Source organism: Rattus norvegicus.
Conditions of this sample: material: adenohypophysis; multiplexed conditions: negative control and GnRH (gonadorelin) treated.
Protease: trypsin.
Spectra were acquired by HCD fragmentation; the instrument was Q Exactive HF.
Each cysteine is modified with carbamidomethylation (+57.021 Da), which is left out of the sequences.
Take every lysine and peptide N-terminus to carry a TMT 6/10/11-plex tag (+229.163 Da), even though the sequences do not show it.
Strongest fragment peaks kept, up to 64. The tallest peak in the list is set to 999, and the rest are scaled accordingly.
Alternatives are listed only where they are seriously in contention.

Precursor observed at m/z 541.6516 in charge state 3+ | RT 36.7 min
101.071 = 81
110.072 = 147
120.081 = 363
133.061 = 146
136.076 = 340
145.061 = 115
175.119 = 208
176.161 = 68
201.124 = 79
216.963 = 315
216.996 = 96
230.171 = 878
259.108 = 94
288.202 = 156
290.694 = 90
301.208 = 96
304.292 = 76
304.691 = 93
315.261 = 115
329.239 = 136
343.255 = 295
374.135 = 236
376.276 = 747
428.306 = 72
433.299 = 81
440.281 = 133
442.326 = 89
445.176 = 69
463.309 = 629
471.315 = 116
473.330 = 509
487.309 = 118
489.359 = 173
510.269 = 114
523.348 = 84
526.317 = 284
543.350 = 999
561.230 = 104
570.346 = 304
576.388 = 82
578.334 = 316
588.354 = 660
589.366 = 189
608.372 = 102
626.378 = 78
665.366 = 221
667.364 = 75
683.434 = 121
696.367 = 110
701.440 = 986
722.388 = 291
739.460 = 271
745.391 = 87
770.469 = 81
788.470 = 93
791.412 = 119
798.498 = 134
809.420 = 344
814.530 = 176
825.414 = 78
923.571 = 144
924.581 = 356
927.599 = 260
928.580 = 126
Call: VSATLLSGSDSK
Assignment confidence: 99%
Mods: only the fixed ones
Formula: C64[13C]8H125N15[15N]2O24
Calculated mass: 1621.9292 Da
Measured neutral mass: 1621.933 Da
Assigned peaks: 230.171 (cleaved tag), 329.239 (b1), 376.276 (y1), 463.309 (y2), 487.309 (b3), 570.346 (b4-H2O), 578.334 (y3), 588.354 (b4), 665.366 (y4), 683.434 (b5-H2O), 701.440 (b5), 722.388 (y5), 791.412 (y6-H2O), 809.420 (y6), 814.530 (b6)
Probable co-eluting peptide: APQFQESVTSFR, charge 3, m/z 542.62; its peaks: 175.119 (y1), 510.269 (y4), 526.317 (b3), 696.367 (y6), 825.414 (y7)